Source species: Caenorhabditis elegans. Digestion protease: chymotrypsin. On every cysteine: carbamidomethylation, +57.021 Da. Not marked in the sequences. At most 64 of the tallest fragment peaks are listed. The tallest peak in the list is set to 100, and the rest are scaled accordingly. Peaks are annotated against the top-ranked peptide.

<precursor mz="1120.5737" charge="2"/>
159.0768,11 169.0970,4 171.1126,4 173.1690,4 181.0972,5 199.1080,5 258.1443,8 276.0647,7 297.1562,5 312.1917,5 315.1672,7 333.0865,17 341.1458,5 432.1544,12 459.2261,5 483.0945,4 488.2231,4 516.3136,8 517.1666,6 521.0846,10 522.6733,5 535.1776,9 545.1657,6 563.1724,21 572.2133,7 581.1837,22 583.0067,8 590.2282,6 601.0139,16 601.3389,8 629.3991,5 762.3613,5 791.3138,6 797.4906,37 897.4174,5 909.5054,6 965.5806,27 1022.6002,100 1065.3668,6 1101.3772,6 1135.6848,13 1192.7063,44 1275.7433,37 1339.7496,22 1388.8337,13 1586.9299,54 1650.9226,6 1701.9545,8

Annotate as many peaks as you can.
516.3136 is y4 | 629.3991 is y5 +I | 797.4906 is y7 +PA | 965.5806 is y9 +PA | 1022.6002 is y10 +G | 1135.6848 is y11 +I | 1192.7063 is y12 +G | 1339.7496 is y13 +M[Oxidation] | 1650.9226 is y16 +PTI | 159.0768 is b2 +SA | 258.1443 is b3 +V | 315.1672 is b4 +G | 590.2282 is b6 +CD | 1275.7433 is y13-CH4SO | 1388.8337 is y14-CH4SO | 1586.9299 is y16-CH4SO | 1701.9545 is y17-CH4SO | 297.1562 is b4-H2O | 572.2133 is b6-H2O | 169.0970 is internal PA | 171.1126 is internal AV | 181.0972 is internal PT-H2O | 199.1080 is internal PT | 276.0647 is internal CD | 312.1917 is internal PTI | 333.0865 is internal GCD | 432.1544 is internal VGCD | 459.2261 is internal PTIM[Oxidation]

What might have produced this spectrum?
#1 SAVGCDPTIM[Oxidation]GIGPAPAIREVL	confident

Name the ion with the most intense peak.
That's y10 at m/z 1022.6002, in other words the last 10 residues (GPAPAIREVL), charge 1+.

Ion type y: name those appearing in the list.
y4, y5, y7, y9, y10, y11, y12, y13 and y16.

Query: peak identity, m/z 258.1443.
Identity of m/z 258.1443: b3 - the first 3 residues (SAV), charge 1+.

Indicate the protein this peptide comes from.
3-ketoacyl-CoA thiolase, mitochondrial (acaa-2, O45552), residues 281 to 302.